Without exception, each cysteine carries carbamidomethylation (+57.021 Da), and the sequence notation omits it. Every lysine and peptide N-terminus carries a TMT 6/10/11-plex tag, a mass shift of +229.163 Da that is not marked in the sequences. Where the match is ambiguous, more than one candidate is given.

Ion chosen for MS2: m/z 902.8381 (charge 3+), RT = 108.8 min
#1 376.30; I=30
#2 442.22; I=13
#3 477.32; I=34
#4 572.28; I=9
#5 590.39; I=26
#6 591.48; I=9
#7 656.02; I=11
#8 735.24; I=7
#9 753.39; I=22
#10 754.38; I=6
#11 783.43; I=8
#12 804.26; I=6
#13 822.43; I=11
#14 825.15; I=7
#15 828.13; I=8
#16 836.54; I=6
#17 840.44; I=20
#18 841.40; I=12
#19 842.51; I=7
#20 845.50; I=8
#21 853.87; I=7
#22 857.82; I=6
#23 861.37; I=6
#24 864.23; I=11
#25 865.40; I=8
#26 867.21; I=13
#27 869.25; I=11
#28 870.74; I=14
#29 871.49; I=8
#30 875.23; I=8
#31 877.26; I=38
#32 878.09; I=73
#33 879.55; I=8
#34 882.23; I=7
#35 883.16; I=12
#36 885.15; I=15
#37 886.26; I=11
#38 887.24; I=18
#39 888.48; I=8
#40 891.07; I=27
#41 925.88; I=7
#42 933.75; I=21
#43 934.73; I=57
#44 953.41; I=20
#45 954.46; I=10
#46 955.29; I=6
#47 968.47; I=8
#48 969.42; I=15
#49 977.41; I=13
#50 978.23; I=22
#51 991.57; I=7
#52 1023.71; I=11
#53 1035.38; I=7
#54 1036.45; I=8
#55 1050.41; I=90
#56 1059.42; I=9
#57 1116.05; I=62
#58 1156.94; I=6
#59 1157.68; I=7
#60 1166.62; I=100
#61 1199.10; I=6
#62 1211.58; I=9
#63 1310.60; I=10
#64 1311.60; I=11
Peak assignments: y1 (376.30) | b2 (442.22) | y2 (477.32) | y3-H2O (572.28) | y3 (590.39) | y3 M+1 (591.48) | b10++ (656.02) | y4 (753.39) | y4 M+1 (754.38) | y5-H2O (822.43) | b13++ (828.13) | y5 (840.44) | y5 M+1 (841.40) | b14++ (877.26) | y6 (953.41) | y6 M+1 (954.46) | b16-H2O++ (968.47) | b16++ (977.41) | b17++ (1059.42) | b18++ (1116.05) | b19++ (1166.62) | b9 (1211.58) | b10 (1310.60)
Candidate: LVPDMTPEVVSEQVISYLTK [confident, 99%]
Calculated mass: 2705.4967 Da; Bonds covered: 10 of 19; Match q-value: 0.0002

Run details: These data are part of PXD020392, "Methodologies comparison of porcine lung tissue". The biological material was derived from Sus scrofa domesticus. Sample details: material: lung tissue; tmt mix: control and hydrogen sulfide inhalation lung samples; fraction: fraction 4. Enzyme used for proteolysis: trypsin. Mass spectrometer: Orbitrap Fusion Lumos. Fragmentation method: CID. Low-resolution MS/MS; allow 0.5 m/z on fragment masses.